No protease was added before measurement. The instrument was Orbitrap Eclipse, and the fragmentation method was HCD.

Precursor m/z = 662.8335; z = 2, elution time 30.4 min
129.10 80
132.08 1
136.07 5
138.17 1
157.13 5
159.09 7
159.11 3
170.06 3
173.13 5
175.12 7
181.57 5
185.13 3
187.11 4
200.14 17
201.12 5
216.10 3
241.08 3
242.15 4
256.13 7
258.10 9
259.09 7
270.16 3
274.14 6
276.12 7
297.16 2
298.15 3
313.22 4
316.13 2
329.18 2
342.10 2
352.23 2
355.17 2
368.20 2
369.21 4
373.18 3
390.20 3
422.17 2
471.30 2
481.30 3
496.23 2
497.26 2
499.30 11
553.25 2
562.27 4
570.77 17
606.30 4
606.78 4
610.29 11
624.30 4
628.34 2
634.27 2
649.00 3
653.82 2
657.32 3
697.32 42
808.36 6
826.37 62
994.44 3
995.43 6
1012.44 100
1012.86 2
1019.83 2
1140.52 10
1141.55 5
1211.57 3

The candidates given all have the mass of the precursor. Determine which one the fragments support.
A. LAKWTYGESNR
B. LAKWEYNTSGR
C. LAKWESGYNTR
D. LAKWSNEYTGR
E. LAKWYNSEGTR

Answer: C

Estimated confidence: near certain, 99%
Ions assigned: imm. Y (136.07), a2 (157.13), imm. W (159.09), y1 (175.12), b2 (185.13), internal AK (200.14), internal NT (216.10), b3 (313.22), y3-NH3 (373.18), y3 (390.20), internal SGYN (422.17), a4 (471.30), b4-H2O (481.30), b4 (499.30), y9-NH3++ (562.27), y9++ (570.77), y10++ (606.30), y5 (610.29), b5 (628.34), precursor-H2O++ (653.82), y6 (697.32), y7-H2O (808.36), y7 (826.37), y8-H2O (994.44), y8-NH3 (995.43), y8 (1012.44), y9 (1140.52), y10 (1211.57)